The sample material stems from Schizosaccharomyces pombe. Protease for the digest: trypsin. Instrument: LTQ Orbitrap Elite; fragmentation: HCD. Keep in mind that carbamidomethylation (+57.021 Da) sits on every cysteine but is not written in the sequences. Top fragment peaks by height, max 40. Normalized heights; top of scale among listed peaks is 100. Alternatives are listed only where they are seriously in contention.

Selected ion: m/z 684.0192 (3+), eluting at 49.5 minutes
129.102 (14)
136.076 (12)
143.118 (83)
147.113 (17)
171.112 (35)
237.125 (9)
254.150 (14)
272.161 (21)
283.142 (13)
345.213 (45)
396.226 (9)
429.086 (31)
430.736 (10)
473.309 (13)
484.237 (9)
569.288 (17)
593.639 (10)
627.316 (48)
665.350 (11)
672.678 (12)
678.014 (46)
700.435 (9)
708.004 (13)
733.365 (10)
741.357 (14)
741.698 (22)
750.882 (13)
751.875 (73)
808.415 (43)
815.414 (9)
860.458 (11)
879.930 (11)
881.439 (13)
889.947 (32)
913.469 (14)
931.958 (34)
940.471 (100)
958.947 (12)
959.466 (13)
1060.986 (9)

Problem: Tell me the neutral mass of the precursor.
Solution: In daltons, 2049.036, from (m/z − 1.00728) × 3.

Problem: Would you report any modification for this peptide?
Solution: Modifications to report: none.

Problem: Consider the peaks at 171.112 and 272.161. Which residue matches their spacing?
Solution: Observed difference: 101.049. Matching residue: threonine (T). Residue mass: 101.048.

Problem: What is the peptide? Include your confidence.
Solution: {"GLTYLHLDYNCNLKPTK": "99%"}

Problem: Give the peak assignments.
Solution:
| m/z | ion |
|---|---|
| 147.113 | y1 |
| 345.213 | y3 |
| 473.309 | y4 |
| 700.435 | y6 |
| 860.458 | y7 |
| 430.736 | y7++ |
| 569.288 | y9++ |
| 751.875 | y12++ |
| 808.415 | y13++ |
| 889.947 | y14++ |
| 940.471 | y15++ |
| 627.316 | y15+++ |
| 171.112 | b2 |
| 272.161 | b3 |
| 913.469 | b8 |
| 129.102 | y1-H2O |
| 881.439 | y14-NH3++ |
| 931.958 | y15-NH3++ |
| 254.150 | b3-H2O |
| 143.118 | a2 |
| 678.014 | parent-H2O+++ |
| 136.076 | imm(Y) |